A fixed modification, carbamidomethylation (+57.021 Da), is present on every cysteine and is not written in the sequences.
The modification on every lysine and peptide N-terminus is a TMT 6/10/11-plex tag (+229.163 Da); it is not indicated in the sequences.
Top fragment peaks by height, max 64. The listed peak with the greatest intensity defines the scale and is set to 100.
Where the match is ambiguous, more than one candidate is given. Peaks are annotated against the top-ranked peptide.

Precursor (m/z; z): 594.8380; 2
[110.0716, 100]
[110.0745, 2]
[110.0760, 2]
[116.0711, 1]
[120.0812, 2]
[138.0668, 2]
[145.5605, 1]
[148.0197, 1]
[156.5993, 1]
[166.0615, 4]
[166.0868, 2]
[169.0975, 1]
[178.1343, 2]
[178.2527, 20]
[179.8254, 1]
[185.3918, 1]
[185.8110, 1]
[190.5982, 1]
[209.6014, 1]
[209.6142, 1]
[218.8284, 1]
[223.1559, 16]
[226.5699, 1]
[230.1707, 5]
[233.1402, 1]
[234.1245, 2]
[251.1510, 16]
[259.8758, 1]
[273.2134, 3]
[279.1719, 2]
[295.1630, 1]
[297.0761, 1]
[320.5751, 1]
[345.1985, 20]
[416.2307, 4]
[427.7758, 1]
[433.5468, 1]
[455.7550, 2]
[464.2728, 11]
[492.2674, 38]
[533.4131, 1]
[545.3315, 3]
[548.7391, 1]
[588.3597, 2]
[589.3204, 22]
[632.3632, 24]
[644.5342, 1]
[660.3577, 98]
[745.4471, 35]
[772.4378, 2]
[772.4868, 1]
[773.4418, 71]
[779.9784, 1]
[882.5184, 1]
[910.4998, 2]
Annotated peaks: 166.0868 -> y1+ +F; 279.1719 -> y2+ +L; 416.2307 -> y3+ +H; 345.1985 -> b1+ +D; 492.2674 -> b2+ +F; 589.3204 -> b3+ +P; 660.3577 -> b4+ +A; 773.4418 -> b5+ +I; 910.4998 -> b6+ +H; 455.7550 -> b6++; 464.2728 -> a2+; 632.3632 -> a4+; 745.4471 -> a5+; 169.0975 -> int(PA); 223.1559 -> int(IH-CO); 251.1510 -> int(IH); 110.0716 -> immonium H; 120.0812 -> immonium F; 230.1707 -> intact tag
Assignment: DFPAIHLF
ID confidence: high, 99%
Bonds covered: 7 of 7; Protein: Probable molybdenum cofactor guanylyltransferase (mobA, B8FNT0); Observed mass: 1187.661 Da; Cleavage: one end was not made by the enzyme

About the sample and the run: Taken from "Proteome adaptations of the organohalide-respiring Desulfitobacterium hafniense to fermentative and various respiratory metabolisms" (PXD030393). The sample under study is from Desulfitobacterium hafniense DCB-2. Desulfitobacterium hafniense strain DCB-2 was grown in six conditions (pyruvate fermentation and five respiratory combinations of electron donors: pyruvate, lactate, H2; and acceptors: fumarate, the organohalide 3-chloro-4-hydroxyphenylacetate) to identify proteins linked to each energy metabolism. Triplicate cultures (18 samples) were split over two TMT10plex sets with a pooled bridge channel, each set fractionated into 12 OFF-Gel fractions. Conditions of this sample: strain: DCB-2; material: cells; extract: OFF-Gel peptide fraction; fraction: 04. Proteolytic enzyme: trypsin. Run on Orbitrap Fusion Lumos, fragmented with HCD.